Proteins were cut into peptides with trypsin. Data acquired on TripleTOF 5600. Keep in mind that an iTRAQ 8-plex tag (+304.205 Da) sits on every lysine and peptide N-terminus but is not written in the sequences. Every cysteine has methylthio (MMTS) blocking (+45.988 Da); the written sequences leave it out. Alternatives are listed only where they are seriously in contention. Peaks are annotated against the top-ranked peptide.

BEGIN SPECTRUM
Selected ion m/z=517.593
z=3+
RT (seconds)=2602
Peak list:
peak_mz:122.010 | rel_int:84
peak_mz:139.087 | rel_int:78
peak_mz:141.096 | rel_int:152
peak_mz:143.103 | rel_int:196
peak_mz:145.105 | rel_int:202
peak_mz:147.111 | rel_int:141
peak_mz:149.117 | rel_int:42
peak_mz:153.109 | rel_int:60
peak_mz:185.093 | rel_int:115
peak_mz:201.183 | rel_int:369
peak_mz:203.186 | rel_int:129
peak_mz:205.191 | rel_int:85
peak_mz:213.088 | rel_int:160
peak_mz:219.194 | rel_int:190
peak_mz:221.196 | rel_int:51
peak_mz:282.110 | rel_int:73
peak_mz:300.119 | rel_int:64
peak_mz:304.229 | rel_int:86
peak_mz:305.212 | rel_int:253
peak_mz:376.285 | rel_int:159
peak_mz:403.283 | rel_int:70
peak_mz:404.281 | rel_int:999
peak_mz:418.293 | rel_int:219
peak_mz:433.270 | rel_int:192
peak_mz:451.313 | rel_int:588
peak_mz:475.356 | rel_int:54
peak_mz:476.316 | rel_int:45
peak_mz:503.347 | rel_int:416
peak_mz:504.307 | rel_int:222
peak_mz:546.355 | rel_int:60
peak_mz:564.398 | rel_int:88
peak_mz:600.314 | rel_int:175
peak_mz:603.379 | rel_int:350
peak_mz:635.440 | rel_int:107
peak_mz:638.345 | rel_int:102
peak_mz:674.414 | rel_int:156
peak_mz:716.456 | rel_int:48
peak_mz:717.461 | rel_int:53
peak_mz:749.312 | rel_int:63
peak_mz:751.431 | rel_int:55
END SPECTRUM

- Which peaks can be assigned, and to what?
  y1 = 451.313 | y2 = 600.314 | y3 = 749.312 | b1 = 404.281 | b2 = 503.347 | a1 = 376.285 | a2 = 475.356 | int(PDS-H2O) = 282.110 | int(PDS) = 300.119 | tag ion = 305.212

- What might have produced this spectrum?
  VVPDSCCK [very high, 99%]